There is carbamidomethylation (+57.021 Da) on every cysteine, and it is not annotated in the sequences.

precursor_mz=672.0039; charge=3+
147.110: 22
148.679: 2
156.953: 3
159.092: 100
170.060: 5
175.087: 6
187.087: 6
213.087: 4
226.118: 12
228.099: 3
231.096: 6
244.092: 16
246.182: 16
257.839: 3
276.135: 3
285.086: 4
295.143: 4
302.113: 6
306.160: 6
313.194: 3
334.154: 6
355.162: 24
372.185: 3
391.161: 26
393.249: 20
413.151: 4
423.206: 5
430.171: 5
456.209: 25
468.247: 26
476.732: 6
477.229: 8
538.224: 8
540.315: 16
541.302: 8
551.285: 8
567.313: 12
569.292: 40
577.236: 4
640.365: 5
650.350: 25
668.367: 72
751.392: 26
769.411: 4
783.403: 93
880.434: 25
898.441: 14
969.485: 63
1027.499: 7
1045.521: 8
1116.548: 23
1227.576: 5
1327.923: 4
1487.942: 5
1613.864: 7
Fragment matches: y1 (147.110) | y2 (246.182) | y3 (393.249) | y4 (540.315) | y6 (783.403) | y7 (969.485) | y8 (1116.548) | b4 (456.209) | b5 (569.292) | b6 (668.367) | b7 (769.411) | b8 (898.441) | b9 (1045.521) | y7-17(2+) (476.732) | y9-18 (1227.576) | b5-18 (551.285) | b6-18 (650.350) | b7-18 (751.392) | b8-18 (880.434) | b9-18 (1027.499) | a5 (541.302) | a6 (640.365) | internal TE-18 (213.087) | internal PQ (226.118) | internal TE (231.096) | internal DQ (244.092) | internal QF (276.135) | internal FF (295.143) | internal WD (302.113) | internal FW-28 (306.160) | internal FW (334.154) | internal PQE (355.162) | internal DQF (391.161) | internal WDQ (430.171) | internal PQEL (468.247) | internal PQELV (567.313) | internal FWDQ (577.236) | Imm-W (159.092)
Top candidate: TPQELVTEFWDQFFVK (confident)
Elemental formula: C97H136N20O27 | Monoisotopic mass: 2012.9884 Da | Explained intensity: 91% | Bond coverage: 11 of 15 | Protein match: Calpain catalytic domain-containing protein (SMACR_04079, A0A8S8ZMG9) | Position in protein: 17-32 | Protein's organism: Sordaria macrospora | Residues whose order the peaks leave open: T1-E4, D11-Q12

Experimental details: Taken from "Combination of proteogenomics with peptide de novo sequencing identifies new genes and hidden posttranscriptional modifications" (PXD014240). Sample origin: Sordaria macrospora. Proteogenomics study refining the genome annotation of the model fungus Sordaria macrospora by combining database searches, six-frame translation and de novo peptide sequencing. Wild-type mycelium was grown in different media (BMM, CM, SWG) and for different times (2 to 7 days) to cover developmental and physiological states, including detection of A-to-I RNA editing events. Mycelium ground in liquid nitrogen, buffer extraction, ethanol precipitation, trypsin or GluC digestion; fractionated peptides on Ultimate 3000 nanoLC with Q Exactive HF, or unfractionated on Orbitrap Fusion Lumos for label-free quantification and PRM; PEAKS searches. Digestion of the proteins employed trypsin.